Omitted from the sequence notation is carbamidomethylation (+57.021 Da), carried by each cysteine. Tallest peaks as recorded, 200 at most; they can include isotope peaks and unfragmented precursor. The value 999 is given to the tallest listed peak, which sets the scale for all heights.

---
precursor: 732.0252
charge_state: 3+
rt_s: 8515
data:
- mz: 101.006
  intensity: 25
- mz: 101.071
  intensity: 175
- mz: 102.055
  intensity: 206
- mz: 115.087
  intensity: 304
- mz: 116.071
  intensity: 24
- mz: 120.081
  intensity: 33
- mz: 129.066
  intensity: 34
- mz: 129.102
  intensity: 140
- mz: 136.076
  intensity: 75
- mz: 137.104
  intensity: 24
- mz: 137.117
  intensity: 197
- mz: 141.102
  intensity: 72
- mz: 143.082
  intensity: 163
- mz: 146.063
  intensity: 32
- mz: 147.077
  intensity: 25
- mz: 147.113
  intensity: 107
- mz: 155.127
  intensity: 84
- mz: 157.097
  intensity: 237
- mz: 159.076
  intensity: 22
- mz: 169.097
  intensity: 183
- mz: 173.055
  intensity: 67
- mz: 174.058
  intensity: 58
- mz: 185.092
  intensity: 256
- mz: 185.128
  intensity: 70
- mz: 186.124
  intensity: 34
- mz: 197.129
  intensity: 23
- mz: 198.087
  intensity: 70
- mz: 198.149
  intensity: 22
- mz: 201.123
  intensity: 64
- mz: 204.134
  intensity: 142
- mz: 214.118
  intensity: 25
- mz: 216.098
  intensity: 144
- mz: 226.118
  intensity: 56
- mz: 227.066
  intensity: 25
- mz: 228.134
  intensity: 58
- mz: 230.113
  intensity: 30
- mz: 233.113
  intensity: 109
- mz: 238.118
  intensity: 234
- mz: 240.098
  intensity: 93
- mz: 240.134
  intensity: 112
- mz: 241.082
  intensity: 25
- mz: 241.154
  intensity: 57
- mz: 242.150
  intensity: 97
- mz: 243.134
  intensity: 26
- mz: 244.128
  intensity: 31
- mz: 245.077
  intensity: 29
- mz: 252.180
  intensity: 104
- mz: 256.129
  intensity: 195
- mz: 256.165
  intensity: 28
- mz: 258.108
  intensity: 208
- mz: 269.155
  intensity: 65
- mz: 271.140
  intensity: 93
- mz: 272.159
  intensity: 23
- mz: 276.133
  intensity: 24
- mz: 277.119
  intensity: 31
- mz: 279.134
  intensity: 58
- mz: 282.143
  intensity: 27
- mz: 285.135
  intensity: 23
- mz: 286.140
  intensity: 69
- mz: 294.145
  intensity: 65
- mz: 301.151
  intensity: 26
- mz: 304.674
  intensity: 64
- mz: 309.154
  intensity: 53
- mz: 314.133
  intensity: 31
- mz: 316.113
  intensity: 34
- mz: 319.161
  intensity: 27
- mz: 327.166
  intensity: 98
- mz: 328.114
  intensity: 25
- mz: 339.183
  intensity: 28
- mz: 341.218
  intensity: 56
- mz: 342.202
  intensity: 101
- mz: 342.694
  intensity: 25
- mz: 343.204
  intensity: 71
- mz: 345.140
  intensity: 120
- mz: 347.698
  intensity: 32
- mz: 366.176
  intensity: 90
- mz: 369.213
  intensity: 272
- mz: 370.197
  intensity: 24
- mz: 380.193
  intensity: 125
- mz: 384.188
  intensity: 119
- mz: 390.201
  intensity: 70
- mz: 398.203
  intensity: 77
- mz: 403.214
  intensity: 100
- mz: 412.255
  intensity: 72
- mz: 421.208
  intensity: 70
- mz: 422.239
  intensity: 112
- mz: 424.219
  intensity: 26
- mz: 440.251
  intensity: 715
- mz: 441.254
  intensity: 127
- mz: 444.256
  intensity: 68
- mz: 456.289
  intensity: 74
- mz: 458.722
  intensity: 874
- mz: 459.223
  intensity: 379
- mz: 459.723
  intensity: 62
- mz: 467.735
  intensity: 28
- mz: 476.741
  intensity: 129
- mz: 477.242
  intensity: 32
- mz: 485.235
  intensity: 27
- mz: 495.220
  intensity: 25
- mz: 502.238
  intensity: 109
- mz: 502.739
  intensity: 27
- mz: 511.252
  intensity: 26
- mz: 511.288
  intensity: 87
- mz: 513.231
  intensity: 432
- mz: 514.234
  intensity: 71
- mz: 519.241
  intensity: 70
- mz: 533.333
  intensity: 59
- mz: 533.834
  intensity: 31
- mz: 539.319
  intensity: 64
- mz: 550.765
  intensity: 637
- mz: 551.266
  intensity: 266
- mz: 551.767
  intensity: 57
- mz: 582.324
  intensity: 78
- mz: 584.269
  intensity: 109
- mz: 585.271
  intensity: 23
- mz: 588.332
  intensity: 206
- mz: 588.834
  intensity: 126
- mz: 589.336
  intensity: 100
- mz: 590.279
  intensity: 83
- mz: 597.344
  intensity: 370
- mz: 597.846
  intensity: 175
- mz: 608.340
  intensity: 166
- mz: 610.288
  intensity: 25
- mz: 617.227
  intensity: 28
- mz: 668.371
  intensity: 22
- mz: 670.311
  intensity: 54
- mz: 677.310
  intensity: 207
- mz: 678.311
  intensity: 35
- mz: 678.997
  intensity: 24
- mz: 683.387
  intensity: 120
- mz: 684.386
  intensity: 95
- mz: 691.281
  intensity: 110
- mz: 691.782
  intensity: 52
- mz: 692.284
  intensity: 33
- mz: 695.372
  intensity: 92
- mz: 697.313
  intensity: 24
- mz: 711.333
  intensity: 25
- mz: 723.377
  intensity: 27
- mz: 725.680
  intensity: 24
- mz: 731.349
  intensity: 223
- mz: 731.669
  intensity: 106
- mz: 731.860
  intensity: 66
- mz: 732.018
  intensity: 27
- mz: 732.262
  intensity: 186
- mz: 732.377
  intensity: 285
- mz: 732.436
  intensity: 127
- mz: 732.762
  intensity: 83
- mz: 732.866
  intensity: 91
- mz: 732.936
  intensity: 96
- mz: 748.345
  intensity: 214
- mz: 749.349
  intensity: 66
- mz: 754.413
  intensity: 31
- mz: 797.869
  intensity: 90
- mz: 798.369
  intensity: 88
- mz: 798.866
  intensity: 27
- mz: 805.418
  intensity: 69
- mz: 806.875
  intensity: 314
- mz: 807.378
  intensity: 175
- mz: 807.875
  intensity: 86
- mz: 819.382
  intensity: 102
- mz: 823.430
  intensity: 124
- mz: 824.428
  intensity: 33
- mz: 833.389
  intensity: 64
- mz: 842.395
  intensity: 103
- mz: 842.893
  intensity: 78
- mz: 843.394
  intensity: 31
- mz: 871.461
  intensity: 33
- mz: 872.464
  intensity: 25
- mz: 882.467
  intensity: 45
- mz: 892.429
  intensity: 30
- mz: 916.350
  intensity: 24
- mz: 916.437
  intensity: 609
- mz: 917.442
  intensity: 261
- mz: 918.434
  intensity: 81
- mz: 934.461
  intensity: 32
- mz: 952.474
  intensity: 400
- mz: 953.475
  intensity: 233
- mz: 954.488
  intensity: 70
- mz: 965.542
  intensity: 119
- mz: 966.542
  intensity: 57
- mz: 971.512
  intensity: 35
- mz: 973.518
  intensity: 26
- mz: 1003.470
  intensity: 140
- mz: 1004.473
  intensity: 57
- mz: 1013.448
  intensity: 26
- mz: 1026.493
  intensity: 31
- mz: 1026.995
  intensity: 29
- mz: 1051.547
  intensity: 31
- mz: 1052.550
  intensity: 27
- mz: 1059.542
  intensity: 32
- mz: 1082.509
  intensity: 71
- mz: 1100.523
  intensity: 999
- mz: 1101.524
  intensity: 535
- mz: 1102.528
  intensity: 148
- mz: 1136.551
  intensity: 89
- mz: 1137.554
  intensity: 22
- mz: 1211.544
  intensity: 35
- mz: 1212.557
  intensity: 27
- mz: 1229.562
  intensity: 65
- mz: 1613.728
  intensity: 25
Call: (carb)-VPSALAPASQEPSPAASAEADGK
Posterior probability: 99%
Formula: C92H148N26O36 | Error: -0.5 ppm | Intensity explained: 62% | Bonds covered: 19 of 22 | Protein's organism: Homo sapiens | Observed mass: 2193.054 Da | Residues the ladder does not order: P7-Q10
Peak identities:
  147.113 y(1)+
  204.134 y(2)+
  319.161 y(3)+
  390.201 y(4)+
  519.241 y(5)+
  590.279 y(6)+
  677.310 y(7)+
  748.345 y(8)+
  819.382 y(9)+
  916.437 y(10)+
  458.722 y(10)++
  1003.470 y(11)+
  502.238 y(11)++
  1100.523 y(12)+
  550.765 y(12)++
  1229.562 y(13)+
  806.875 y(17)++
  842.395 y(18)++
  934.461 y(20)++
  1026.493 y(22)++
  143.082 b(1)+
  240.134 b(2)+
  327.166 b(3)+
  398.203 b(4)+
  511.288 b(5)+
  582.324 b(6)+
  129.102 y(1)-H2O+
  186.124 y(2)-H2O+
  301.151 y(3)-H2O+
  1082.509 y(12)-H2O+
  1211.544 y(13)-H2O+
  670.311 y(14)-H2O++
  797.869 y(17)-H2O++
  833.389 y(18)-H2O++
  309.154 b(3)-H2O+
  380.193 b(4)-H2O+
  115.087 a(1)+
  141.102 internal AP-CO
  157.097 internal PS-CO
  159.076 internal SA
  169.097 internal AP
  173.055 internal DG
  185.092 internal PS
  185.128 internal AL
  198.087 internal SQ-H2O
  216.098 internal SQ
  230.113 internal AAS
  238.118 internal PSA-H2O
  240.098 internal QE-H2O
  256.129 internal PSA
  256.165 internal ALA
  258.108 internal QE
  272.159 internal SAL
  282.143 internal PSP
  314.133 internal EPS
  316.113 internal EAD
  345.140 internal SQE
  369.213 internal PSAL
  384.188 internal PASQ
  424.219 internal PSPAA
  440.251 internal PSALA
  511.252 internal PSPAAS
  513.231 internal PASQE
  610.288 internal PASQEP
  101.071 imm Q
  102.055 imm E
  441.254 internal PSALA isotope
  459.223 y(10)++ isotope
  459.723 y(10)++ 2nd isotope
  502.739 y(11)++ isotope
  514.234 internal PASQE isotope
  551.266 y(12)++ isotope
  551.767 y(12)++ 2nd isotope
  678.311 y(7)+ isotope
  749.349 y(8)+ isotope
  798.369 y(17)-H2O++ isotope
  798.866 y(17)-H2O++ 2nd isotope
  807.378 y(17)++ isotope
  807.875 y(17)++ 2nd isotope
  842.893 y(18)++ isotope
  843.394 y(18)++ 2nd isotope
  917.442 y(10)+ isotope
  1004.473 y(11)+ isotope
  1026.995 y(22)++ isotope
  1101.524 y(12)+ isotope
  1102.528 y(12)+ 2nd isotope
  1212.557 y(13)-H2O+ isotope

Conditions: Species of origin: Homo sapiens. Recorded for this sample: material: cells; strain: 143B.TK- and its rho0 derivative (mixed); method: SILAC labelling, Q Exactive; silac mix: rho0 cells versus parental 143B.TK- cells. Protease: trypsin. Fragmentation method: HCD.